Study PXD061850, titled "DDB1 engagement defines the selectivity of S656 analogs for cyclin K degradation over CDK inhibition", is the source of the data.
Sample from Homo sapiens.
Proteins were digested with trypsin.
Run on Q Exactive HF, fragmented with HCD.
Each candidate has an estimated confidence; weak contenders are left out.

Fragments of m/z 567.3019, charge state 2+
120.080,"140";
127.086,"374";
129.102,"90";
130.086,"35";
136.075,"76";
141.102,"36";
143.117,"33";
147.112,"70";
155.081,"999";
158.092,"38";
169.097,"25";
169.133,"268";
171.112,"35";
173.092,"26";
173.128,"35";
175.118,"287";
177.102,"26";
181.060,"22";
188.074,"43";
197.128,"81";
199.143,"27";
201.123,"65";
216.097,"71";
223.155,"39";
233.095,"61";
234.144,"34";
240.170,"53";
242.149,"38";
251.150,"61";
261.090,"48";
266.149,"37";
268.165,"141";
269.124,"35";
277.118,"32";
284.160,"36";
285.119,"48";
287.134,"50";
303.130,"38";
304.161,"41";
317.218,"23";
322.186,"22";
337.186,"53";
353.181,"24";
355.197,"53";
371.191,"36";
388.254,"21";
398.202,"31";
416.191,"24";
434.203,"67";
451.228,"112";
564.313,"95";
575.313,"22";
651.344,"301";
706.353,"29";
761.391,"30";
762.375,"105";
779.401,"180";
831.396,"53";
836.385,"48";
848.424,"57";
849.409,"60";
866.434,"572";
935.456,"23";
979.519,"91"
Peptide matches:
  (+26.02)-AGLSQSLFER, 85%
  none of these, 15%
Modified residues: an acetaldehyde adduct on the N-terminus
Monoisotopic mass: 1132.5877 Da
Precursor error: +1.4 ppm
Matched intensity: 73%
Cleavages seen: 8 of 9
From protein: Regulator of nonsense transcripts 1 (UPF1, Q92900)
Position in protein: 689-698
Taxon: Homo sapiens
Observed mass: 1132.589 Da
Residues the ladder does not order: A1-G2
Fragment annotation: 120.080 = imm. F, 127.086 = a2, 143.117 = GL-CO internal, 155.081 = b2, 158.092 = y1-NH3, 171.112 = GL internal, 173.128 = LS-CO internal, 175.118 = y1, 201.123 = LS internal, 216.097 = SQ internal, 240.170 = a3, 268.165 = b3, 277.118 = FE internal, 285.119 = SQS-H2O internal, 287.134 = y2-NH3, 303.130 = SQS internal, 304.161 = y2, 337.186 = b4-H2O, 355.197 = b4, 434.203 = y3-NH3, 451.228 = y3, 564.313 = y4, 651.344 = y5, 761.391 = y6-H2O, 762.375 = y6-NH3, 779.401 = y6, 848.424 = y7-H2O, 849.409 = y7-NH3, 866.434 = y7, 979.519 = y8